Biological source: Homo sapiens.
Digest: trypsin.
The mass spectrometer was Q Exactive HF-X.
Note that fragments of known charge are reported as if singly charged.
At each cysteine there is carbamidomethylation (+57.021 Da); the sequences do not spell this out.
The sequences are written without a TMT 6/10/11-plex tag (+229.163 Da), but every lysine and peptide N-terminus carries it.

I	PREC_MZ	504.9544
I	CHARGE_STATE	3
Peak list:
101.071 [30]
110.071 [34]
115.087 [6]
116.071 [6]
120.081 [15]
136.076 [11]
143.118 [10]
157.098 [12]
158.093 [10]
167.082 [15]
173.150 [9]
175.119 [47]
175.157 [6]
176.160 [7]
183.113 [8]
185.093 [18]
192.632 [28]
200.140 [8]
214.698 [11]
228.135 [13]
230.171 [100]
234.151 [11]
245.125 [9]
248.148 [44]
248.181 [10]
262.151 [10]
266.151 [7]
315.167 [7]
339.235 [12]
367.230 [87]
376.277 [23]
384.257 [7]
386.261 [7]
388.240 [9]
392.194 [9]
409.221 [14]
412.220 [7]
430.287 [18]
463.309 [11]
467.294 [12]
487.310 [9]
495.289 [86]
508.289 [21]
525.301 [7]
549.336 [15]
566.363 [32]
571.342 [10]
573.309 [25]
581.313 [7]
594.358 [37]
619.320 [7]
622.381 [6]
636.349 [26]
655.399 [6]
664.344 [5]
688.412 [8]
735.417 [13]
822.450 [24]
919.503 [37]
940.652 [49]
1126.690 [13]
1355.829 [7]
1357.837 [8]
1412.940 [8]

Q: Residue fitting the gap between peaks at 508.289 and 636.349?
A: The residue matching the gap of 128.060 is glutamine (Q), residue mass 128.059.

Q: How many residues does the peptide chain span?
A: Residues: 11.

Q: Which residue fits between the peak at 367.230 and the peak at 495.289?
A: A difference of 128.059 is observed; it matches glutamine (Q), residue mass 128.059.

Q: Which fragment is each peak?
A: 101.071 -> imm. Q; 110.071 -> imm. H; 120.081 -> imm. F; 157.098 -> internal PS-CO; 158.093 -> y1-NH3; 167.082 -> internal PS-H2O; 175.119 -> y1; 185.093 -> internal PS; 200.140 -> internal QV-CO; 228.135 -> internal QV; 230.171 -> tag ion; 245.125 -> y2-NH3; 248.148 -> b2 2+; 262.151 -> y2; 315.167 -> internal SVQ; 339.235 -> a1; 367.230 -> b1; 392.194 -> y3-NH3; 409.221 -> y3; 412.220 -> internal QVPS; 467.294 -> a2; 495.289 -> b2; 508.289 -> y4; 566.363 -> a3; 594.358 -> b3; 619.320 -> y5-NH3; 636.349 -> y5; 735.417 -> y6; 822.450 -> y7; 919.503 -> y8

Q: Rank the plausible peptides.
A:
1. HQVPSVQVFSR (confident, 99%)

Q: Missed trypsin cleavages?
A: No missed cleavages.

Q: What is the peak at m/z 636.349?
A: The ion y5 accounts for m/z 636.349: the last 5 residues (QVFSR), charge 1+.

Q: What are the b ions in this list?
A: b1, b2 and b3.

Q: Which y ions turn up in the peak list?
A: y1, y2, y3, y4, y5, y6, y7 and y8.